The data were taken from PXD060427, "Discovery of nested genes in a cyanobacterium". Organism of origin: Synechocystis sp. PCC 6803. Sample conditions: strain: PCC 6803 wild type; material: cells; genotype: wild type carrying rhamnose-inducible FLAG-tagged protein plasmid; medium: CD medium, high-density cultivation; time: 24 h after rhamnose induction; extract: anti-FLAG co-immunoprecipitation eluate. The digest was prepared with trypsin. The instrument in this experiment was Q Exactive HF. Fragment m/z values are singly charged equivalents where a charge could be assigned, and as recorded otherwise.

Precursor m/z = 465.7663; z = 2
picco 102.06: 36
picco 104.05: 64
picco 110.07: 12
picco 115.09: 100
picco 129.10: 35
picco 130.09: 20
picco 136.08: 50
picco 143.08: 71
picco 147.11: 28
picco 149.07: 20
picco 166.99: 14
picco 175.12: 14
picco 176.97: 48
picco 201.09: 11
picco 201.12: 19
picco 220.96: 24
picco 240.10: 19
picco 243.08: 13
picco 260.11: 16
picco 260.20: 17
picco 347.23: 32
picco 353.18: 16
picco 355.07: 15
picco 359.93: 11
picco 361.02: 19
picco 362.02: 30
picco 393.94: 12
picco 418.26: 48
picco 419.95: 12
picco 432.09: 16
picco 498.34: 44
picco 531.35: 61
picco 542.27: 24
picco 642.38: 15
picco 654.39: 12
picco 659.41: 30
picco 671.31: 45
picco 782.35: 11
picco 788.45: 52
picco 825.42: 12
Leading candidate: AAEQLASLK, probability 0.99
Modified residues: none | Molecular formula: C40H71N11O14 | Matched intensity: 50% | Bond coverage: 7 of 8 | Protein: Slr0929 protein (slr0929, Q55501) | Residues: 111-119 | Protein's organism: Synechocystis sp. | Measured neutral mass: 929.518 Da | Residues the ladder does not order: none
Fragment ions:
picco 102.06: 36 <imm. E>
picco 104.05: 64 <unknown>
picco 110.07: 12 <unknown>
picco 115.09: 100 <a2>
picco 129.10: 35 <y1-18>
picco 130.09: 20 <y1-17>
picco 136.08: 50 <unknown>
picco 143.08: 71 <b2>
picco 147.11: 28 <y1>
picco 149.07: 20 <unknown>
picco 166.99: 14 <unknown>
picco 175.12: 14 <unknown>
picco 176.97: 48 <unknown>
picco 201.09: 11 <internal AE>
picco 201.12: 19 <y4-17(2+)>
picco 220.96: 24 <unknown>
picco 240.10: 19 <unknown>
picco 243.08: 13 <unknown>
picco 260.11: 16 <unknown>
picco 260.20: 17 <y2>
picco 347.23: 32 <y3>
picco 353.18: 16 <unknown>
picco 355.07: 15 <unknown>
picco 359.93: 11 <unknown>
picco 361.02: 19 <unknown>
picco 362.02: 30 <unknown>
picco 393.94: 12 <unknown>
picco 418.26: 48 <y4>
picco 419.95: 12 <unknown>
picco 432.09: 16 <unknown>
picco 498.34: 44 <unknown>
picco 531.35: 61 <y5>
picco 542.27: 24 <unknown>
picco 642.38: 15 <y6-17>
picco 654.39: 12 <unknown>
picco 659.41: 30 <y6>
picco 671.31: 45 <unknown>
picco 782.35: 11 <unknown>
picco 788.45: 52 <y7>
picco 825.42: 12 <unknown>